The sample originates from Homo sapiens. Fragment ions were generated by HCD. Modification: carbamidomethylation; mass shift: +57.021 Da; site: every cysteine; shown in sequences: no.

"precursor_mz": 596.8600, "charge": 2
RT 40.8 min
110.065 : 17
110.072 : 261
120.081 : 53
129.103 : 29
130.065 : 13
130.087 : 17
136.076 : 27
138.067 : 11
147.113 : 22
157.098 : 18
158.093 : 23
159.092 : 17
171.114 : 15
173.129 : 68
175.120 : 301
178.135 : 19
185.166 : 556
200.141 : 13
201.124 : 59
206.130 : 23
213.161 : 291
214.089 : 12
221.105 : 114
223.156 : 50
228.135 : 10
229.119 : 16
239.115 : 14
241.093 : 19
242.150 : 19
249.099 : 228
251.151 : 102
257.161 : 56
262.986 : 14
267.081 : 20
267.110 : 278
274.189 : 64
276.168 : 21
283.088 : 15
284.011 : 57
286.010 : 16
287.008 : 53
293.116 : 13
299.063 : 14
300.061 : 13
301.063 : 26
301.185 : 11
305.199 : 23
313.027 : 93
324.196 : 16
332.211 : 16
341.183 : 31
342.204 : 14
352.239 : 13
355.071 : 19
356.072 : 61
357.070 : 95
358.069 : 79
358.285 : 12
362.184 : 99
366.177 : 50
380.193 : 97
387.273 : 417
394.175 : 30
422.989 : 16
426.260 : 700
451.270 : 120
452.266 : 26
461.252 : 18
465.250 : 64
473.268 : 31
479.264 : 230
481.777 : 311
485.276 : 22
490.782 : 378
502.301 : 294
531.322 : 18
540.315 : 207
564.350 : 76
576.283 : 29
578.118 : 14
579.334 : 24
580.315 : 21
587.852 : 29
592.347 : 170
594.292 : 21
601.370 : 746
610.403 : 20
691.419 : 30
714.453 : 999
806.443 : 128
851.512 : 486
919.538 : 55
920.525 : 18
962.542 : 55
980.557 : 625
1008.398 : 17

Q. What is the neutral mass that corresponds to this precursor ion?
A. Computed: 1191.705 Da. Method: (m/z − 1.00728) × 2.

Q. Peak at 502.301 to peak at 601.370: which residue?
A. The gap amounts to 99.069; the matching residue is valine (V) at residue mass 99.068.

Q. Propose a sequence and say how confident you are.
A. LVEHLVDIVR
Reliability: confident, 99%

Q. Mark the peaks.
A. 110.072 -> immonium H, 158.093 -> y1-NH3, 175.120 -> y1, 185.166 -> a2, 201.124 -> internal-VE-CO, 213.161 -> b2, 223.156 -> internal-HL-CO, 229.119 -> internal-VE, 239.115 -> internal-EH-CO, 249.099 -> internal-EH-H2O, 251.151 -> internal-HL, 257.161 -> y2-NH3, 267.110 -> internal-EH, 274.189 -> y2, 301.185 -> y5²⁺, 324.196 -> b3-H2O, 342.204 -> b3, 362.184 -> internal-EHL-H2O, 366.177 -> internal-VEH, 380.193 -> internal-EHL, 387.273 -> y3, 426.260 -> y7²⁺, 451.270 -> a4, 461.252 -> b4-H2O, 465.250 -> internal-HLVD, 479.264 -> b4, 481.777 -> y8-H2O²⁺, 485.276 -> y4-NH3, 490.782 -> y8²⁺, 502.301 -> y4, 540.315 -> y9²⁺, 564.350 -> a5, 587.852 -> p-H2O²⁺, 592.347 -> b5, 601.370 -> y5, 691.419 -> b6, 714.453 -> y6, 806.443 -> b7, 851.512 -> y7, 962.542 -> y8-H2O, 980.557 -> y8

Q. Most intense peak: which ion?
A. You are looking at y6 at m/z 714.453, which corresponds to the last 6 residues (LVDIVR), charge 1+.